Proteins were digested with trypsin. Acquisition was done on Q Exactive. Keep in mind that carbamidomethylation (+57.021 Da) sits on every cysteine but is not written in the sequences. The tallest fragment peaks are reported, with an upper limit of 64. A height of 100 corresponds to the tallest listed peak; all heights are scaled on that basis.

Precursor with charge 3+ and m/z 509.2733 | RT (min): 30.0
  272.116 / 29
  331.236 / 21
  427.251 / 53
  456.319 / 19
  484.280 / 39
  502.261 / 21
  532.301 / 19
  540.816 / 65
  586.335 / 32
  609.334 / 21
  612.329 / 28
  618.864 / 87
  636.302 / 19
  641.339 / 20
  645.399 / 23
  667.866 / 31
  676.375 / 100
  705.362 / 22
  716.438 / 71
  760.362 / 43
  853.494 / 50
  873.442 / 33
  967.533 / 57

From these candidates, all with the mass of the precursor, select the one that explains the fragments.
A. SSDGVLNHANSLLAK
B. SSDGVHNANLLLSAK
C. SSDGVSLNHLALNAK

The answer is A, SSDGVLNHANSLLAK. Counting the matched b and y ions gives 9 for A, 3 for B and 4 for C.

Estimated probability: 99%
Peaks accounted for: 331.24 [y3], 645.40 [y6], 716.44 [y7], 853.49 [y8], 427.25 [y8++], 967.53 [y9], 540.82 [y10++], 618.86 [y12++], 676.38 [y13++], 532.30 [y10-NH3++], 667.87 [y13-NH3++]